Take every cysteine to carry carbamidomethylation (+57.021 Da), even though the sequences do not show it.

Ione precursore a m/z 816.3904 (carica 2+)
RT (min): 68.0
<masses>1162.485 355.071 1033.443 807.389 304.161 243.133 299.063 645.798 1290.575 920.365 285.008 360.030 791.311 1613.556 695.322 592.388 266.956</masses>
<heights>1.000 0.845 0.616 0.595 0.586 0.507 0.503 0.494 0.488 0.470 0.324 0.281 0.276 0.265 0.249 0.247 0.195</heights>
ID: EIVKELEEENDER
Estimated confidence: 99%
Other possibilities: none
Modifications: none
Cleavages seen: 7 of 12
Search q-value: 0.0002
Taxon: Aquifex aeolicus
Observed mass: 1630.766 Da
Order taken from the database: E1-I2, E8-D11, E12-R13
Fragment annotation: y2 = 304.161; y6 = 791.311; y7 = 920.365; y8 = 1033.443; y9 = 1162.485; y10 = 1290.575; y10^2 = 645.798; y11^2 = 695.322; b2 = 243.133; precursor-18^2 = 807.389

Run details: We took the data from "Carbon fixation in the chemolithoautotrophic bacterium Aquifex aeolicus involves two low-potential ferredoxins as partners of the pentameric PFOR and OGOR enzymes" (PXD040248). Sample organism: Aquifex aeolicus. Conditions of this sample: strain: VF5; material: cells; medium: SME mineral medium with H2/CO2 and thiosulfate; time: late exponential phase; extract: soluble fraction. Enzyme used for proteolysis: trypsin. The fragmentation method was HCD, and the measurements were made on Q Exactive.